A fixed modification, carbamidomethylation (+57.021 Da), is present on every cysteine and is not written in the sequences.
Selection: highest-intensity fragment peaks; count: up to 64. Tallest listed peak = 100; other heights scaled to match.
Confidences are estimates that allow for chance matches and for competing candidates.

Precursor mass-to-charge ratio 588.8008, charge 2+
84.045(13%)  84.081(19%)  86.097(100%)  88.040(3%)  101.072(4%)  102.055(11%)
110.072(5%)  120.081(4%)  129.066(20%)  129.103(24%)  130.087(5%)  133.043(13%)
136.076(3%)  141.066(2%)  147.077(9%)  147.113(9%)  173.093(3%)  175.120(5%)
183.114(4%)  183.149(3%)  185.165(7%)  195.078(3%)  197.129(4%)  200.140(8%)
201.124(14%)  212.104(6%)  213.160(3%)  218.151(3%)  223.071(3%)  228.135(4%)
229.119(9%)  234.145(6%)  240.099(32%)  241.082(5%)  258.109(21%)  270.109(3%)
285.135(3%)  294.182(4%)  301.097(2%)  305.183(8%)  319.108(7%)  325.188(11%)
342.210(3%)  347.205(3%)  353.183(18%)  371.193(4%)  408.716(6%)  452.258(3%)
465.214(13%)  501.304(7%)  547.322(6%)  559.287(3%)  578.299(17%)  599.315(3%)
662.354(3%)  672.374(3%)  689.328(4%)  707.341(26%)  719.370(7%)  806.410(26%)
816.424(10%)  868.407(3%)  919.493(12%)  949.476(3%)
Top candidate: EQIVELCSAK (very high)
Modified residues: only the fixed ones; Elemental formula: C49H85N13O18S; Theoretical neutral mass: 1175.5856 Da; Error: +1.2 ppm; Cleavages seen: 8 of 9; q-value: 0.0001; Protein: MobC protein (PSPTO_B0032, Q88BU3); Position in protein: 41-50
Annotated peaks:
84.045(13%)[immonium E-18]  84.081(19%)[immonium K-17]  86.097(100%)[immonium L/I]  88.040(3%)[?]  101.072(4%)[immonium Q]  102.055(11%)[a(1)]
110.072(5%)[?]  120.081(4%)[?]  129.066(20%)[?]  129.103(24%)[y(1)-18]  130.087(5%)[y(1)-17]  133.043(13%)[immonium C(cam)]
136.076(3%)[?]  141.066(2%)[?]  147.077(9%)[?]  147.113(9%)[y(1)]  173.093(3%)[?]  175.120(5%)[?]
183.114(4%)[?]  183.149(3%)[?]  185.165(7%)[internal IV-28]  195.078(3%)[?]  197.129(4%)[?]  200.140(8%)[y(2)-18]
201.124(14%)[y(2)-17]  212.104(6%)[?]  213.160(3%)[internal IV]  218.151(3%)[y(2)]  223.071(3%)[?]  228.135(4%)[?]
229.119(9%)[internal VE]  234.145(6%)[?]  240.099(32%)[b(2)-18]  241.082(5%)[b(2)-17]  258.109(21%)[b(2)]  270.109(3%)[?]
285.135(3%)[?]  294.182(4%)[?]  301.097(2%)[internal CSA-18]  305.183(8%)[y(3)]  319.108(7%)[internal CSA]  325.188(11%)[?]
342.210(3%)[?]  347.205(3%)[?]  353.183(18%)[b(3)-18]  371.193(4%)[b(3)]  408.716(6%)[?]  452.258(3%)[?]
465.214(13%)[y(4)]  501.304(7%)[?]  547.322(6%)[?]  559.287(3%)[?]  578.299(17%)[y(5)]  599.315(3%)[?]
662.354(3%)[?]  672.374(3%)[?]  689.328(4%)[y(6)-18]  707.341(26%)[y(6)]  719.370(7%)[?]  806.410(26%)[y(7)]
816.424(10%)[?]  868.407(3%)[?]  919.493(12%)[y(8)]  949.476(3%)[?]

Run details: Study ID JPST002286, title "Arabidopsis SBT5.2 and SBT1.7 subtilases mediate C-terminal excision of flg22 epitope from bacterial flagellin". Experimental condition: organism: Arabidopsis thaliana; strain: Columbia; material: submerged culture medium; genotype: wild type; medium: B5 liquid medium with 1% sucrose; extract: Lys-C/trypsin digest. The protein sample was treated with trypsin for digestion. These are HCD spectra acquired on Q Exactive.